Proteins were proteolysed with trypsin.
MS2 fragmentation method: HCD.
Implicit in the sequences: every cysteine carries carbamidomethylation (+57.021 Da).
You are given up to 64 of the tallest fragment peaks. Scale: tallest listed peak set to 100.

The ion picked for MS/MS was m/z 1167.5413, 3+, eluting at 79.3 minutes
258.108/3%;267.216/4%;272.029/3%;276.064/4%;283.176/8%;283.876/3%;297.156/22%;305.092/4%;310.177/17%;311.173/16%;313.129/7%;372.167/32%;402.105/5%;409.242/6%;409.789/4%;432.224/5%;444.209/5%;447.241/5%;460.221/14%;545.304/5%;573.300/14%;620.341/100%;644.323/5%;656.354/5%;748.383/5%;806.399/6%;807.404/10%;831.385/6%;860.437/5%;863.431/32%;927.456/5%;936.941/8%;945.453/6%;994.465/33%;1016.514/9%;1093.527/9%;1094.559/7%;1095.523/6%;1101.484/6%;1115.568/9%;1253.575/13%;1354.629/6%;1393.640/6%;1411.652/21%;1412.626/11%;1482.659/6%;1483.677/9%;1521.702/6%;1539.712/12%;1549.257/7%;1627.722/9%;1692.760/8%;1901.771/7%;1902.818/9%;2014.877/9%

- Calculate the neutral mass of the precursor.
  3499.602 Da, i.e. (m/z − 1.00728) × 3.

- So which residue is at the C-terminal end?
  It is lysine (K).

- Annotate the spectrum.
  258.108	int QE
276.064	int DC
297.156	int PQA
305.092	int CSG
310.177	y2
311.173	int PGGV
372.167	b3
409.242	y3
432.224	y9^2
444.209	int SVQE
460.221	int PQAY
620.341	y6
806.399	y8
831.385	b7
863.431	y9
994.465	y10
1093.527	y11
1253.575	y12
1354.629	y13
1393.640	y14-18
1411.652	y14
1482.659	y15
1521.702	y16-18
1539.712	y16
1901.771	y19
2014.877	y20

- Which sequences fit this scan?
  NAWPQAYLSVQEVIDCSGAGTCVMGGEPGGVYK [99%]

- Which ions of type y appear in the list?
  y2, y3, y6, y8, y9, y10, y11, y12, y13, y14, y15, y16, y19 and y20.

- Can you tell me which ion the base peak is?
  What appears at m/z 620.341 is y6, namely the last 6 residues (PGGVYK), charge 1+.